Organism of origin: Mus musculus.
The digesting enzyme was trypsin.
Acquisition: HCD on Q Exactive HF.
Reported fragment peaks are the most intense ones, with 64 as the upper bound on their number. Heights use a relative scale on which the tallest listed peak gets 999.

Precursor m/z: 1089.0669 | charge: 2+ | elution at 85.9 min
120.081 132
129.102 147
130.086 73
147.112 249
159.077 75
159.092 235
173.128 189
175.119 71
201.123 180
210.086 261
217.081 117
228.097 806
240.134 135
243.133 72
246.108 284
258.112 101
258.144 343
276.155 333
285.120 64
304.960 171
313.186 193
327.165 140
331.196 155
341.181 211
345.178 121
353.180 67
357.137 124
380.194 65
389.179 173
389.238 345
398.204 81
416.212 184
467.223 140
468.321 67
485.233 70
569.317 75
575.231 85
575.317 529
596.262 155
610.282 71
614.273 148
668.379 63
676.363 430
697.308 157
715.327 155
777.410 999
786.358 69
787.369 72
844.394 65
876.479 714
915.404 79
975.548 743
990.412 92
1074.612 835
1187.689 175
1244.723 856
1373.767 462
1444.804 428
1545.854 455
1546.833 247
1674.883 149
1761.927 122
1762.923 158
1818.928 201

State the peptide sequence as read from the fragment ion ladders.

With m/z 1089.0669 and charge 2+, the precursor has a neutral mass of 2176.119 Da.

y ions, from the C-terminus, starting at water plus a proton (19.018):
y1 147.112: +128.094 = K
y2 276.155: +129.043 = E
y3 389.238: +113.083 = L/I
y4 575.317: +186.079 = W
y5 676.363: +101.046 = T
y6 777.410: +101.047 = T
y7 876.479: +99.069 = V
y8 975.548: +99.069 = V
y9 1074.612: +99.064 = V
y10 1187.689: +113.077 = L/I
y11 1244.723: +57.034 = G
y12 1373.767: +129.044 = E
y13 1444.804: +71.037 = A
y14 1545.854: +101.050 = T
y15 1674.883: +129.029 = E
y16 1761.927: +87.044 = S
From the last y ion to the intact peptide (MH+): 415.20 = residues not identified by this step

b ladder, starting at 1.007 for a proton, read from the N-terminus:
b2 159.077: +158.070 = maybe A + S, or G + T; order not shown
b3 246.108: +87.031 = S
b5 416.212: +170.104 = maybe A + V, or G + L/I; order not shown

That gives [158.070 Da]S[170.104 Da]SETAEGLVVVTTWLEK; these steps do not settle the rest. Leu and Ile weigh the same, so both are written L.

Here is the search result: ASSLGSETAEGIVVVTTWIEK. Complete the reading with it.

158.070 Da is AS, whose residues add up to 158.069.
170.104 Da is LG, whose residues add up to 170.106.
The whole peptide comes to 2176.126 Da, against 2176.119 measured.

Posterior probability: 0.99
Identified fragments:
  129.102 y1-H2O
  130.086 y1-NH3
  147.112 y1
  159.077 b2
  159.092 imm(W)
  173.128 SL-CO internal
  201.123 SL internal
  217.081 SE internal
  228.097 b3-H2O
  243.133 IE internal
  246.108 b3
  258.144 y2-H2O
  276.155 y2
  341.181 b4-H2O
  345.178 SSLG internal
  389.179 TTW internal
  389.238 y3
  398.204 b5-H2O
  416.212 b5
  485.233 b6-H2O
  575.317 y4
  614.273 b7-H2O
  676.363 y5
  715.327 b8-H2O
  777.410 y6
  786.358 b9-H2O
  876.479 y7
  915.404 b10-H2O
  975.548 y8
  1074.612 y9
  1187.689 y10
  1244.723 y11
  1373.767 y12
  1444.804 y13
  1545.854 y14
  1674.883 y15
  1761.927 y16
  1762.923 y16 iso1
  1818.928 y17